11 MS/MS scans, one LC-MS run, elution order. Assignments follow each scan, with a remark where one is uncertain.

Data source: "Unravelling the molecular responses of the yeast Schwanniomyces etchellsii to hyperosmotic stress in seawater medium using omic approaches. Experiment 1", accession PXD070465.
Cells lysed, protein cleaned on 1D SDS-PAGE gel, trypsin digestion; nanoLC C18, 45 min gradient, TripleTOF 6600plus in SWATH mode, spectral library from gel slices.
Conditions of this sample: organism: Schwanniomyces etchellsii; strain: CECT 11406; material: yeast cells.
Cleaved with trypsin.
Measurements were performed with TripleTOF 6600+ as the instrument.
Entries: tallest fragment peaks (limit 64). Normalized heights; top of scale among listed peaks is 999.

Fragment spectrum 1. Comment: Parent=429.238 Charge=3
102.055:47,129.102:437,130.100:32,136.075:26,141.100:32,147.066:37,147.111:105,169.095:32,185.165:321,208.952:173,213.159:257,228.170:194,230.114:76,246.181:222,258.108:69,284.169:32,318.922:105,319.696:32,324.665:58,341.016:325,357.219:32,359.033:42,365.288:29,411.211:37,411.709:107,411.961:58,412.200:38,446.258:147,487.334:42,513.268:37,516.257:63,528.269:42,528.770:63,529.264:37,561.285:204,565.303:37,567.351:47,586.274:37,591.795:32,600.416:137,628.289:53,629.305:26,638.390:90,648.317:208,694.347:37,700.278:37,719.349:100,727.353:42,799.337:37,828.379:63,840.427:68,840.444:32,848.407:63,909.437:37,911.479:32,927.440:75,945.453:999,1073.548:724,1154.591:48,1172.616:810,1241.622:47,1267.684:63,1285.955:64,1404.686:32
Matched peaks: 102.06 immonium E, 129.10 y1-H2O, 147.11 y1, 185.17 a2, 213.16 b2, 228.17 y2-H2O, 246.18 y2, 319.70 b6(2+), 324.67 y6(2+), 357.22 y3-H2O, 446.26 y4, 528.27 y10-H2O(2+), 528.77 y10-NH3(2+), 561.29 y5, 567.35 b5, 638.39 b6, 648.32 y6, 719.35 y7, 840.44 b8, 848.41 y8, 911.48 b9, 927.44 y9-H2O, 945.45 y9, 1073.55 y10, 1154.59 y11-H2O, 1172.62 y11
Ranking:
1) IVKPEASDAEVK, probability 0.99
Molecular formula: C56H96N14O20
Backbone bonds with an ion: 11 of 11
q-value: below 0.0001
Measured neutral mass: 1284.692 Da

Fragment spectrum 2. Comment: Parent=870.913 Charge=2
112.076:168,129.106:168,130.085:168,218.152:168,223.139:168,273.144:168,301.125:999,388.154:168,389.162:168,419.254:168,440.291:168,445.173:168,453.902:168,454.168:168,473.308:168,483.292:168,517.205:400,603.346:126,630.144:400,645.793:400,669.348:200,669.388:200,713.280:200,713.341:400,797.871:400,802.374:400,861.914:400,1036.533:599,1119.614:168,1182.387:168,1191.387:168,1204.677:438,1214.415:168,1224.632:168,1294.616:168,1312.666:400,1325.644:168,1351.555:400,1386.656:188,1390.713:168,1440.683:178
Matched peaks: 130.09 y1-NH3, 218.15 y2, 301.13 b2, 388.15 b3, 517.21 b4, 797.87 b14(2+), 802.37 y14(2+), 861.91 prec-H2O(2+), 1036.53 y9, 1224.63 y11, 1440.68 y13
Ranking:
1) HYSESTPLINEDHAK, probability 0.99
Molecular formula: C75H113N21O27
Backbone bonds with an ion: 7 of 14
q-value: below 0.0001
Measured neutral mass: 1739.811 Da

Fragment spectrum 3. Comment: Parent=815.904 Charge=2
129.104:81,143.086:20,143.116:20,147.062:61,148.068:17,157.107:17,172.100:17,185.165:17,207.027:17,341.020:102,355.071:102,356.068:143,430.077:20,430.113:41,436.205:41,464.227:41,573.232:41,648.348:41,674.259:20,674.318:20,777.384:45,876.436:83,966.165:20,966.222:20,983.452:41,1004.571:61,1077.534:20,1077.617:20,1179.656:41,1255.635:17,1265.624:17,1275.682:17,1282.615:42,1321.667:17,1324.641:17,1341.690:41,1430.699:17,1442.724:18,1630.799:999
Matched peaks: 129.10 y1-H2O, 648.35 y6, 777.38 y7, 876.44 y8, 983.45 b9, 1282.62 b12, 1324.64 y12-NH3, 1341.69 y12, 1442.72 y13, 1630.80 prec
Ranking:
1) STTSSYKVEALDMAK, probability 0.90
Molecular formula: C69H115N17O26S
Backbone bonds with an ion: 6 of 14
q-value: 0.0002
Measured neutral mass: 1629.793 Da

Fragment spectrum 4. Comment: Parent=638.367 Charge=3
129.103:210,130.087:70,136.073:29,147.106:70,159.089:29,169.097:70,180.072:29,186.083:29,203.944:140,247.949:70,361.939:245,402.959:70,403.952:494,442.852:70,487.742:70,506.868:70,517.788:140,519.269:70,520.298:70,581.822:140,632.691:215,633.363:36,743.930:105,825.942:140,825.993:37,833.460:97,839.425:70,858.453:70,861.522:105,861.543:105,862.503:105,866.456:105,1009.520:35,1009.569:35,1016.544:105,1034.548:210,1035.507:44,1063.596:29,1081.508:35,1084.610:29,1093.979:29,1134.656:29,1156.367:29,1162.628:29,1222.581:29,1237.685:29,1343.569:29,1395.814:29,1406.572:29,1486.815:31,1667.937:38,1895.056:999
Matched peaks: 130.09 y1-NH3, 186.08 b2, 517.79 y10(2+), 519.27 y5, 581.82 y11(2+), 632.69 prec-NH3(3+), 743.93 y14(2+), 825.94 b16-NH3(2+), 861.52 b8-H2O, 862.50 b8-NH3, 866.46 y8, 1016.54 y10-H2O, 1034.55 y10, 1134.66 b11, 1162.63 y11, 1486.82 y14, 1667.94 b16
Ranking:
1) QGLKPQVKPASFLGSEVK, probability 0.90
Molecular formula: C87H145N23O25
Backbone bonds with an ion: 8 of 17
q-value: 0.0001
Measured neutral mass: 1912.079 Da

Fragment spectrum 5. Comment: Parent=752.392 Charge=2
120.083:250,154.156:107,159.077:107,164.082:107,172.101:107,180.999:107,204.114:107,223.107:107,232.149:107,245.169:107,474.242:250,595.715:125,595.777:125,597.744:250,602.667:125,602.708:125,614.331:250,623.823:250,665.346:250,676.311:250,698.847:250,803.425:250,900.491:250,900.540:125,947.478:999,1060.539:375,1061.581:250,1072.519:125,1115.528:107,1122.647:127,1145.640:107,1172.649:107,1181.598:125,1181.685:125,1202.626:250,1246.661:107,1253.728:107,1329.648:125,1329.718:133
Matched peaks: 474.24 y8(2+), 614.33 b6, 623.82 y10(2+), 665.35 b12(2+), 803.43 y6, 947.48 y8, 1246.66 y10, 1329.65 b12
Ranking:
1) SGIWLGSEKEIER, probability 0.85
Molecular formula: C66H106N18O22
Backbone bonds with an ion: 5 of 12
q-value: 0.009
Measured neutral mass: 1502.769 Da

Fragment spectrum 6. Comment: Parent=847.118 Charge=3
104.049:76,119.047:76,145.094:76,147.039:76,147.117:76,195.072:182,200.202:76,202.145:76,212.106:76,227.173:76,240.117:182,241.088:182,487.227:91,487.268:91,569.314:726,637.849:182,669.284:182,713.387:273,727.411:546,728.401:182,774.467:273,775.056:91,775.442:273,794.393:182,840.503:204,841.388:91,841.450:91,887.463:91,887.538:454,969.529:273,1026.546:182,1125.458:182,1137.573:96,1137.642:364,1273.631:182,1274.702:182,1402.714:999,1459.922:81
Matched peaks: 569.31 y10(2+), 727.41 y6, 840.50 y7, 841.45 prec-NH3(3+), 887.54 b7, 969.53 y8, 1137.64 y10, 1402.71 b11
Ranking:
1) LREYLVIEQEEPAEIPETKPR, probability 0.90
Molecular formula: C113H183N29O37
Backbone bonds with an ion: 5 of 20
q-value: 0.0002
Measured neutral mass: 2538.332 Da

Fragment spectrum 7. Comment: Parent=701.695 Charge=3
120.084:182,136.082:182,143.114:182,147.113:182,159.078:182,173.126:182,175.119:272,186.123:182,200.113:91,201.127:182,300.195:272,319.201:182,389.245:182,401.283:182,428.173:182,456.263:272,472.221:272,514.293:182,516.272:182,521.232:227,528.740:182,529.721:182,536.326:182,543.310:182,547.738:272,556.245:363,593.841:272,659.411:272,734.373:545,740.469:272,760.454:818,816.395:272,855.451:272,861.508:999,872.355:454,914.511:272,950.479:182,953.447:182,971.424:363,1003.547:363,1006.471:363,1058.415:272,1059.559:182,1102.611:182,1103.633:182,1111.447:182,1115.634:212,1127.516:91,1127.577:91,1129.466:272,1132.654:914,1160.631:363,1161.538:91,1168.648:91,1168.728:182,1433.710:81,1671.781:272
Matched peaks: 147.11 y1, 319.20 y3, 428.17 b8-NH3(2+), 529.72 b10(2+), 556.25 b11-H2O(2+), 659.41 y6, 760.45 y7, 861.51 y8, 872.36 b8, 971.42 b9, 1115.63 y11-NH3, 1132.65 y11, 1671.78 b16
Ranking:
1) SEHPYSNGVSALTTNLLATK, probability 0.90
Molecular formula: C91H147N25O32
Backbone bonds with an ion: 9 of 19
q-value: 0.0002
Measured neutral mass: 2102.063 Da

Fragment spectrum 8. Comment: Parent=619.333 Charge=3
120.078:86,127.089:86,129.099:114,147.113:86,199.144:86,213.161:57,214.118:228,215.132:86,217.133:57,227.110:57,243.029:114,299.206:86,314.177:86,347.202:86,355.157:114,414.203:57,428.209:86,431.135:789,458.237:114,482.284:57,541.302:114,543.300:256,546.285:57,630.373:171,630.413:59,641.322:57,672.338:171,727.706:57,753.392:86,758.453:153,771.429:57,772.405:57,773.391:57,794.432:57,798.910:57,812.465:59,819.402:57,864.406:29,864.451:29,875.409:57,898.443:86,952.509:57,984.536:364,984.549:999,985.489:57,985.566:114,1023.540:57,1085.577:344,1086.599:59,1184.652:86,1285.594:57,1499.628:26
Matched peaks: 147.11 y1, 214.12 b3, 458.24 b5, 543.30 y10(2+), 630.37 y6, 672.34 b7, 753.39 b8-H2O, 758.45 y7, 984.54 y9, 1085.58 y10, 1184.65 y11
Ranking:
1) GGVIMDVVTPEQAVIAEK, probability 0.90
Molecular formula: C81H138N20O27S
Backbone bonds with an ion: 8 of 17
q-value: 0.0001
Measured neutral mass: 1854.977 Da

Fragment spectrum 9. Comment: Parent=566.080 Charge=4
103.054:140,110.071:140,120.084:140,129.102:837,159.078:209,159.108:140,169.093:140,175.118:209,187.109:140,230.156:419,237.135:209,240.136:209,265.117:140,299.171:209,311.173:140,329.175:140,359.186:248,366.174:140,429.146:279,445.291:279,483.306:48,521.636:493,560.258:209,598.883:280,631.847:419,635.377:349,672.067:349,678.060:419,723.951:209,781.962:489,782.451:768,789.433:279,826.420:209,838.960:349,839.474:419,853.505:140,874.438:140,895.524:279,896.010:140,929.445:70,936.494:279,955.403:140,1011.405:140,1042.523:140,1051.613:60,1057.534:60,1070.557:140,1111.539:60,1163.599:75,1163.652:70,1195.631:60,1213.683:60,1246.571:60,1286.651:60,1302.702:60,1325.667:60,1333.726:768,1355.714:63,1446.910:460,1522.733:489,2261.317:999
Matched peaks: 110.07 immonium H, 175.12 y1, 359.19 b3, 598.88 y11(2+), 678.06 y18(3+), 723.95 y13(2+), 838.96 y15(2+), 895.52 y16(2+), 1446.91 y13, 2261.32 prec
Ranking:
1) TKELIDDLHSIRPALLSALR, probability 0.90
Molecular formula: C100H173N29O30
Backbone bonds with an ion: 7 of 19
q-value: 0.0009
Measured neutral mass: 2260.291 Da

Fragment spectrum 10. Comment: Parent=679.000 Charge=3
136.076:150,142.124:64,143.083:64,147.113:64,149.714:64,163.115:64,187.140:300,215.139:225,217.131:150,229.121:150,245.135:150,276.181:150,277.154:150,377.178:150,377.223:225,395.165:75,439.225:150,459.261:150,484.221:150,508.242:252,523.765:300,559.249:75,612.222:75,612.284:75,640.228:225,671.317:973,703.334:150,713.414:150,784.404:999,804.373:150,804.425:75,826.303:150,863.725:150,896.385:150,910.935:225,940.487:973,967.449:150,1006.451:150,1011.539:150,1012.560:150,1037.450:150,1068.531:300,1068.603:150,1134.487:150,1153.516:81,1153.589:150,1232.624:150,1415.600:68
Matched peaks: 136.08 immonium Y, 215.14 b2, 277.15 LY internal, 459.26 b4, 671.32 y5, 784.40 y6, 804.37 b8, 910.94 y17(2+), 940.49 y8, 967.45 b9, 1006.45 b10-H2O, 1011.54 y9, 1068.53 y10, 1134.49 b12-H2O
Ranking:
1) TLLMGGAC[Carbamidomethyl]YGAGVLYMTTR, probability 0.90
Molecular formula: C88H143N23O26S3
Backbone bonds with an ion: 8 of 18
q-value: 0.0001
Measured neutral mass: 2033.978 Da

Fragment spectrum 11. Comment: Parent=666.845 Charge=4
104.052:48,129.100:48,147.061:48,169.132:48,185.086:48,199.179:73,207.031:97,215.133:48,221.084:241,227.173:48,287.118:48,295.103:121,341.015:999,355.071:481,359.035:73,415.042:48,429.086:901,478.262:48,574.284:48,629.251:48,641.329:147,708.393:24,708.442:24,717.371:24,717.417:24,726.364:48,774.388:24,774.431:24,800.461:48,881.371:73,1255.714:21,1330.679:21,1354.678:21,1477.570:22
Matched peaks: 104.05 immonium M, 199.18 a2, 227.17 b2, 641.33 y5, 717.37 y13-H2O(2+), 726.36 y13(2+), 800.46 b7, 1354.68 y12
Ranking:
1) LIPVDVYVPGC[Carbamidomethyl]PPTAEALMYGVFR, probability 0.60
Measured neutral mass: 2663.351 Da